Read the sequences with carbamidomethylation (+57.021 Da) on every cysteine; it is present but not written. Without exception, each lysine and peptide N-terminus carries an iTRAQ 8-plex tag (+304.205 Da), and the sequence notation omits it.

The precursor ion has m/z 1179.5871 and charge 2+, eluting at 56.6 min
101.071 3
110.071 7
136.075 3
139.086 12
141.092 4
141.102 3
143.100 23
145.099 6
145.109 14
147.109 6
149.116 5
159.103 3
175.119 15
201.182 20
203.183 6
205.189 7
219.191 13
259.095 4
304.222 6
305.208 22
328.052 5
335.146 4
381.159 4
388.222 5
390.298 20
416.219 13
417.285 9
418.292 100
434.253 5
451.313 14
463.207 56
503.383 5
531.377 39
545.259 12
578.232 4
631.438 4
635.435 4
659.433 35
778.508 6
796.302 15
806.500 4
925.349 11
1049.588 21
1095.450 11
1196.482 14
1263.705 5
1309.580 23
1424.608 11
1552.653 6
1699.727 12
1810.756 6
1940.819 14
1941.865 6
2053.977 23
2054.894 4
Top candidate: LLQFQDLTGIESMDQCR, probability 99%
Molecular formula: C93[13C]7H164N27[15N]O33S2
Error: -2.8 ppm
Bonds covered: 14 of 16
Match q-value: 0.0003
Stretches of unproven order: G9-I10, S12-M13
Peak labels:
101.071 3 imm. Q
110.071 7 none
136.075 3 none
139.086 12 none
141.092 4 none
141.102 3 none
143.100 23 none
145.099 6 none
145.109 14 none
147.109 6 none
149.116 5 none
159.103 3 none
175.119 15 y1
201.182 20 none
203.183 6 none
205.189 7 none
219.191 13 none
259.095 4 none
304.222 6 none
305.208 22 none
328.052 5 none
335.146 4 y2
381.159 4 none
388.222 5 none
390.298 20 a1
416.219 13 none
417.285 9 none
418.292 100 b1
434.253 5 none
451.313 14 none
463.207 56 y3
503.383 5 a2
531.377 39 b2
545.259 12 none
578.232 4 y4
631.438 4 a3
635.435 4 none
659.433 35 b3
778.508 6 a4
796.302 15 y6
806.500 4 b4
925.349 11 y7
1049.588 21 b6
1095.450 11 y9
1196.482 14 y10
1263.705 5 b8
1309.580 23 y11
1424.608 11 y12
1552.653 6 y13
1699.727 12 y14
1810.756 6 y15-NH3
1940.819 14 none
1941.865 6 none
2053.977 23 none
2054.894 4 none

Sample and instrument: Digestion: trypsin. Instrument = Q Exactive.